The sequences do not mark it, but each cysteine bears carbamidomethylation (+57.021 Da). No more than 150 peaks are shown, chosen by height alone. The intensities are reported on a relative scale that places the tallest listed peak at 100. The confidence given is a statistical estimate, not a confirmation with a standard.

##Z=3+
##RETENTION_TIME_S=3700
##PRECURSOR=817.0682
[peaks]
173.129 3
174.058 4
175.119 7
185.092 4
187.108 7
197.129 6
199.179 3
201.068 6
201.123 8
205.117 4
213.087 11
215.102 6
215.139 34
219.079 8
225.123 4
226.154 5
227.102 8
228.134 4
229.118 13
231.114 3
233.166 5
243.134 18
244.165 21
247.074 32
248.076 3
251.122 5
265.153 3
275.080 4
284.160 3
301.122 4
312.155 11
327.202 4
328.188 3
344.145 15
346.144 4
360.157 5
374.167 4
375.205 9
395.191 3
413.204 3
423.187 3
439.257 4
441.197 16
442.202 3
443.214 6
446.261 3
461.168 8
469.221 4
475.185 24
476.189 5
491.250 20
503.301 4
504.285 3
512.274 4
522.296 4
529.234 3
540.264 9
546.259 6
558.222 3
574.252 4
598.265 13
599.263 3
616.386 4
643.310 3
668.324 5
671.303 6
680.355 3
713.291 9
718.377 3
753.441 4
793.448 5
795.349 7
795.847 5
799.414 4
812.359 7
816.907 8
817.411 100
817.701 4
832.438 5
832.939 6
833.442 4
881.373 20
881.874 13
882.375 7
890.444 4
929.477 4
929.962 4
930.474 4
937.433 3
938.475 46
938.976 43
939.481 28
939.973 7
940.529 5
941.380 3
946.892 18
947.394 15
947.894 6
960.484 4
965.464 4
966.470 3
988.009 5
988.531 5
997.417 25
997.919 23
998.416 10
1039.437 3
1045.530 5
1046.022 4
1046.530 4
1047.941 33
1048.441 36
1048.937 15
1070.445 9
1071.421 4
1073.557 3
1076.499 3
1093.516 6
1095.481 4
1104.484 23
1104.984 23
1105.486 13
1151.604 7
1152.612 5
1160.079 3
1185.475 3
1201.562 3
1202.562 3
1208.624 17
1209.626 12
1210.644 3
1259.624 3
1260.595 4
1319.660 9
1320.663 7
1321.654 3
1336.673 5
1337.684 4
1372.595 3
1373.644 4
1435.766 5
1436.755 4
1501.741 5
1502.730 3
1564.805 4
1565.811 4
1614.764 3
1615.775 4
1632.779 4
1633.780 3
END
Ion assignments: [(244.17, "y2 +PK"), (375.21, "y3 +M"), (503.30, "y4 +K"), (616.39, "y5 +L"), (753.44, "y6 +H"), (1151.60, "y9 +PDW"), (1208.62, "y10 +G"), (1336.67, "y11 +Q"), (1435.77, "y12 +V"), (718.38, "y12++"), (1564.81, "y13 +E"), (832.44, "y14++ +V"), (938.48, "y16++ +PD"), (988.01, "y17++ +V"), (1045.53, "y18++ +D"), (247.07, "b2 +MD"), (360.16, "b3 +I"), (475.19, "b4 +D"), (574.25, "b5 +V"), (671.30, "b6 +P"), (226.15, "y2-H2O"), (1319.66, "y11-NH3"), (929.48, "y16-H2O++"), (929.96, "y16-NH3++"), (219.08, "a2"), (546.26, "a5"), (643.31, "a6"), (312.16, "int(DVP)"), (328.19, "int(IDV)"), (344.15, "int(DID)"), (441.20, "int(PDVE)"), (443.21, "int(DIDV)"), (540.26, "int(PDVEV)"), (668.32, "int(PDVEVQ)"), (248.08, "b2 iso1"), (442.20, "int(PDVE) iso1"), (476.19, "b4 iso1"), (832.94, "y14++ iso1"), (833.44, "y14++ iso2"), (938.98, "y16++ iso1"), (939.48, "y16++ iso2"), (1046.02, "y18++ iso1"), (1046.53, "y18++ iso2"), (1152.61, "y9 iso1"), (1209.63, "y10 iso1"), (1320.66, "y11-NH3 iso1"), (1337.68, "y11 iso1"), (1565.81, "y13 iso1")]
Putative IDs: {"MDIDVPDVEVQGPDWHLKMPK": "99%"}
Modifications: none; Molecular formula: C109H169N27O33S2; Monoisotopic mass: 2448.1818 Da; Precursor mass error: +0.4 ppm; Explained intensity: 35%; Cleavages seen: 16 of 20; Protein match: Neuroblast differentiation-associated protein AHNAK (AHNAK, Q09666); Species: Homo sapiens; Residues whose order the peaks leave open: M1-D2, P13-W15, P20-K21

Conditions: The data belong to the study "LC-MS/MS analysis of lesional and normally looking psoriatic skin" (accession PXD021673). The sample comes from Homo sapiens. Conditions of this sample: material: healthy skin; clinical group: healthy volunteer. The proteins underwent trypsin digestion. The peptide ions were fragmented by HCD; the mass spectrometer was Q Exactive.